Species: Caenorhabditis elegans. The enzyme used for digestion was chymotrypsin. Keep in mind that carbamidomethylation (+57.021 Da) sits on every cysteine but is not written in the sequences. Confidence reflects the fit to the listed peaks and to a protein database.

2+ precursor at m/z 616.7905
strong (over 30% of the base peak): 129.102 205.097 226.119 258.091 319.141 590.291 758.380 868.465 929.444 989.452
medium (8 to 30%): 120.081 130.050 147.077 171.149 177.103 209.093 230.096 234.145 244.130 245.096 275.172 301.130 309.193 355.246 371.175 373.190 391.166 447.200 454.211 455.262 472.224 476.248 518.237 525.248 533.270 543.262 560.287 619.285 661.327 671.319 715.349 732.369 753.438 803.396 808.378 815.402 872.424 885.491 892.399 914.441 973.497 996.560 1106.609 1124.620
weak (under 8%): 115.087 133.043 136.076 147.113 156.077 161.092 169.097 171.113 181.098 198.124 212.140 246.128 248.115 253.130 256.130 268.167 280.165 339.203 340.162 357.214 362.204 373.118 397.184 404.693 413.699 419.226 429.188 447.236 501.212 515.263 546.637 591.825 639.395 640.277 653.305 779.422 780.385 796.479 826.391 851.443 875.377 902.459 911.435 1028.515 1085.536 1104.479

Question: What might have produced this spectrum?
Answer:
1. KDPCLTAQHY [0.99]

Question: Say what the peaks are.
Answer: C(cam) immonium = 133.043, Y immonium = 136.076, b2-H2O = 226.119, b2 = 244.130, y2-H2O = 301.130, y2 = 319.141, PCL internal = 371.175, DPC internal = 373.118, y3-H2O = 429.188, y3 = 447.200, PCLT internal = 472.224, b4 = 501.212, y4 = 518.237, PCLTA internal = 543.262, y5 = 619.285, PCLTAQ internal = 671.319, b6 = 715.349, y6 = 732.369, y7-NH3 = 875.377, y7 = 892.399, b8 = 914.441, y8 = 989.452, y9 = 1104.479

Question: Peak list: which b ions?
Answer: b2, b4, b6 and b8.

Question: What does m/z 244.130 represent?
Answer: The peak at m/z 244.130 is the ion b2, which here means the first 2 residues (KD), charge 1+.